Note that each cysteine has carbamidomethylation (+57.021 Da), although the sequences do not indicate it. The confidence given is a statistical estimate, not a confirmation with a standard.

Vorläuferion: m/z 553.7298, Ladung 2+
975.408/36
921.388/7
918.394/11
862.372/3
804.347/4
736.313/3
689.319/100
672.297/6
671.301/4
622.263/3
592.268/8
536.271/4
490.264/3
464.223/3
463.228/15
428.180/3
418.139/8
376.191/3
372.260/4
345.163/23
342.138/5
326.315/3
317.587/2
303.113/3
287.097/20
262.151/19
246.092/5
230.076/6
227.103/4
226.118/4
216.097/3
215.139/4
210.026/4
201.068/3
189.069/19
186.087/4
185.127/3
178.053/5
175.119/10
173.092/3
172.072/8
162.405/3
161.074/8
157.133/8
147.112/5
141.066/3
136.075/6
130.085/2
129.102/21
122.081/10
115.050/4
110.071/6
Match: MGGGDPESNSR
ID confidence: 99%
Theoretical neutral mass: 1105.4458 Da | Share of listed intensity explained: 70% | Bonds covered: 10 of 10 | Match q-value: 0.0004
Ion assignments:
  115.050 GG internal
  161.074 a2
  172.072 GGG internal
  175.119 y1
  189.069 b2
  227.103 PE internal
  230.076 GGD internal
  246.092 b3
  262.151 y2
  287.097 GGGD internal
  303.113 b4
  345.163 y6++
  376.191 y3
  418.139 b5
  428.180 PESN internal
  463.228 y4
  592.268 y5
  671.301 y6-H2O
  672.297 y6-NH3
  689.319 y6
  804.347 y7
  918.394 y9
  975.408 y10

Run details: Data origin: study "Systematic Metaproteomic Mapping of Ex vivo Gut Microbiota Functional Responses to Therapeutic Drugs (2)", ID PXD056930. Recorded for this sample: organism: human gut metagenome; material: feces (ex vivo cultured gut microbiota). Proteolysis was carried out with trypsin. Instrument used: Orbitrap Exploris 480. Fragmentation used: HCD.